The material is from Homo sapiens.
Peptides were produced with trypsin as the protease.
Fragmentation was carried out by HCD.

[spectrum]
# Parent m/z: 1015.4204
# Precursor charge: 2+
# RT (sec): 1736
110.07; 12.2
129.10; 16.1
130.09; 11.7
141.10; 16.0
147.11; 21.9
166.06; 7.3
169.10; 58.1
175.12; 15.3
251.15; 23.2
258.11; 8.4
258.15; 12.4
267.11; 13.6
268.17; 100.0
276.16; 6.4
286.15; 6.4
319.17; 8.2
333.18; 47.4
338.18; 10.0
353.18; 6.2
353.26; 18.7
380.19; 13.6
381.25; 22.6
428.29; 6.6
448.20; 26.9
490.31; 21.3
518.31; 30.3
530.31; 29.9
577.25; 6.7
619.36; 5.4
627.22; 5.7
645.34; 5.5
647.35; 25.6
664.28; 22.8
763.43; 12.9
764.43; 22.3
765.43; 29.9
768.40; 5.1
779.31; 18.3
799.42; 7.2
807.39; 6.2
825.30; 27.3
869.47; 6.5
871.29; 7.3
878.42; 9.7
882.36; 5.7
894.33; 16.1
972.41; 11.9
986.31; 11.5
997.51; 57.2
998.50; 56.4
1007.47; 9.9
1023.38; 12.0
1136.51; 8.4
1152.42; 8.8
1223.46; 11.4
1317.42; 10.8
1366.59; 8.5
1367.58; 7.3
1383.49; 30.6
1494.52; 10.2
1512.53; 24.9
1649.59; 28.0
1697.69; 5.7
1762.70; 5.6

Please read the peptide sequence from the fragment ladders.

The precursor ion (m/z 1015.4204, charge 2+) has a neutral mass of 2028.826 Da.

y ions, from the C-terminus, starting at water plus a proton (19.018):
y1 147.11: +128.09 = K
y2 276.16: +129.05 = E
y3 333.18: +57.02 = G
y4 448.20: +115.02 = a gap consistent with D
y5 577.25: +129.05 = E
y6 664.28: +87.03 = S
y7 779.31: +115.03 = D
y8 894.33: +115.02 = D
y9 1023.38: +129.05 = E
y10 1152.42: +129.04 = E
y11 1223.46: +71.04 = A
y12 1383.49: +160.03 = C(+57.02)
y13 1512.53: +129.04 = E
y14 1649.59: +137.06 = H
What is left from the last y ion to MH+: 380.24 = residues not identified by this step

b series, reading in from the N-terminus, initial value a proton (1.007):
b2 169.10: +168.09 = a gap that may be A + P (this step gives no order)
b3 268.17: +99.07 = V
b4 381.25: +113.08 = L/I
b5 518.31: +137.06 = H
b6 647.35: +129.04 = E
b7 807.39: +160.04 = C(+57.02)
b8 878.42: +71.03 = A
b9 1007.47: +129.05 = E
b10 1136.51: +129.04 = E

These steps get as far as <gap 168.09>VLHEC[Carbamidomethyl]AEEDDSE<gap 115.02>GEK, leaving the gaps open. I and L are not distinguished.

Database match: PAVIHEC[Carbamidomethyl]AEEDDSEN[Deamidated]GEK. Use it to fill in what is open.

168.09 = PA (calculated 168.090)
115.02 = N[Deamidated] (calculated 115.027)
Total: 2028.822 Da calculated, 2028.826 Da from the precursor.

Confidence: secure, 99%
Fragment ions: [(147.11, "y1"), (276.16, "y2"), (333.18, "y3"), (448.20, "y4"), (577.25, "y5"), (664.28, "y6"), (779.31, "y7"), (894.33, "y8"), (1023.38, "y9"), (1152.42, "y10"), (1223.46, "y11"), (1383.49, "y12"), (1512.53, "y13"), (1649.59, "y14"), (825.30, "y14++"), (169.10, "b2"), (268.17, "b3"), (381.25, "b4"), (518.31, "b5"), (647.35, "b6"), (807.39, "b7"), (878.42, "b8"), (1007.47, "b9"), (1136.51, "b10"), (129.10, "y1-H2O"), (130.09, "y1-NH3"), (258.15, "y2-H2O"), (1494.52, "y13-H2O"), (141.10, "a2"), (353.26, "a4"), (490.31, "a5"), (619.36, "a6"), (251.15, "IH internal"), (267.11, "HE internal"), (380.19, "IHE internal"), (110.07, "Imm-H")]